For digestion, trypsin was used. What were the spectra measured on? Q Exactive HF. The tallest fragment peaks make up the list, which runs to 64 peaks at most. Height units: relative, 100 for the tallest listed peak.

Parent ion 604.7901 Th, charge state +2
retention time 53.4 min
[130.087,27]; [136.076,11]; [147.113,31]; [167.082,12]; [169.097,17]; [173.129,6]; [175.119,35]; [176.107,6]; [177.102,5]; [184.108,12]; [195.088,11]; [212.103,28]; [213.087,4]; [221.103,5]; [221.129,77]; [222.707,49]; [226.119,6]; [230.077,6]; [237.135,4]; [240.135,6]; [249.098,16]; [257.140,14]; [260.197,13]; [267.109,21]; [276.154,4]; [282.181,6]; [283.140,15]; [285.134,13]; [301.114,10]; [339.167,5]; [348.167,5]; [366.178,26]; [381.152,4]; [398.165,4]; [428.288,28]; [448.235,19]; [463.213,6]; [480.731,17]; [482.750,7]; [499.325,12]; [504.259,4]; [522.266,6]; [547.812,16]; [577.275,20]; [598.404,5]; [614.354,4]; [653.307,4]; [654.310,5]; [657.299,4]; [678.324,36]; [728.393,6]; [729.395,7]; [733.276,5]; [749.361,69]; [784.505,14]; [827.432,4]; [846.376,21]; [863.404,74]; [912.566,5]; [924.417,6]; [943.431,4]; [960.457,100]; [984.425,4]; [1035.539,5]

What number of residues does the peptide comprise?
10 residues.

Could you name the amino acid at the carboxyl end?
Arginine, R.

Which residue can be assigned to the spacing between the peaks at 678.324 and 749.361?
A residue mass of 71.037, that of alanine (A), matches the observed gap of 71.037.

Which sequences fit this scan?
- TFPNATEC(cam)LR - very strong

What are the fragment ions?
y1+ at 175.12, int(PN-CO) at 184.11, int(PN) at 212.10, a2+ at 221.13, int(PNA) at 283.14, y6-H2O++ at 366.18, y3+ at 448.24, y8++ at 480.73, y4+ at 577.28, y5+ at 678.32, y6+ at 749.36, y7-NH3+ at 846.38, y7+ at 863.40, y8-NH3+ at 943.43, y8+ at 960.46

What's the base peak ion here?
At m/z 960.457 the ion is y8+, which denotes the last 8 residues (PNATECLR), charge 1+.

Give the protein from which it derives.
Fatty acyl-CoA synthetase A (KK1_025361, A0A151SCY5), residues 167 to 176.

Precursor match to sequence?
Calculated m/z 604.7901 implies an error of +0.1 ppm.